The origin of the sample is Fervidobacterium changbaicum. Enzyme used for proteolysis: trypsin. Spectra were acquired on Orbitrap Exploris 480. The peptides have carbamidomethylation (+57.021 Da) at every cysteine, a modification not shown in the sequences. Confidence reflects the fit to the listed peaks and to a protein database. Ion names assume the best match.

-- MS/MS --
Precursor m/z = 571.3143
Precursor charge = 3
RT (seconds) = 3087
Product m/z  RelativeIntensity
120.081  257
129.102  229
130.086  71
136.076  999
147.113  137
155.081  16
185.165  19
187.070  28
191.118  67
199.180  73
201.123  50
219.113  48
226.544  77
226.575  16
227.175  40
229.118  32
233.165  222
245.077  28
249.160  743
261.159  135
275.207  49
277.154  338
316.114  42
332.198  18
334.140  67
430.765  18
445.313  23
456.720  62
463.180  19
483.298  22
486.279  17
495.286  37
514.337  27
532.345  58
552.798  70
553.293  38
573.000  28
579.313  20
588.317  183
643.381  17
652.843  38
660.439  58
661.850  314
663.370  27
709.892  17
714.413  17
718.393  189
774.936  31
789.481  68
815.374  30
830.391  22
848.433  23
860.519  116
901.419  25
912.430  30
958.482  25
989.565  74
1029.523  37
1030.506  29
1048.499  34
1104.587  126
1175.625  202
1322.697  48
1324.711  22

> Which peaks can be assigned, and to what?
120.08	imm. F
129.10	y1-18
130.09	y1-17
136.08	imm. Y
147.11	y1
187.07	internal AD
191.12	internal FA-28
199.18	internal LI-28
219.11	internal FA
227.18	internal LI
233.17	internal IF-28
245.08	internal DE
249.16	a2
261.16	internal IF
275.21	y2
277.15	b2
316.11	internal ADE
332.20	internal IFA
334.14	internal FAD
430.77	y8^2
445.31	y4
463.18	internal FADE
486.28	y9-18^2
495.29	y9^2
514.34	y5-18
532.35	y5
552.80	y10^2
579.31	y11-18^2
588.32	y11^2
652.84	y12-18^2
660.44	y6
661.85	y12^2
718.39	y13^2
774.94	y14^2
789.48	y7
860.52	y8
989.57	y9
1104.59	y10
1175.63	y11
1322.70	y12

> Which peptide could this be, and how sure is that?
YLIFADEAEKSGLKK (very strong)

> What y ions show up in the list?
y1, y2, y4, y5, y6, y7, y8, y9, y10, y11, y12, y13 and y14.

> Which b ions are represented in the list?
b2.

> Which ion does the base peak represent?
m/z 136.076, ion imm. Y, the immonium ion of tyrosine.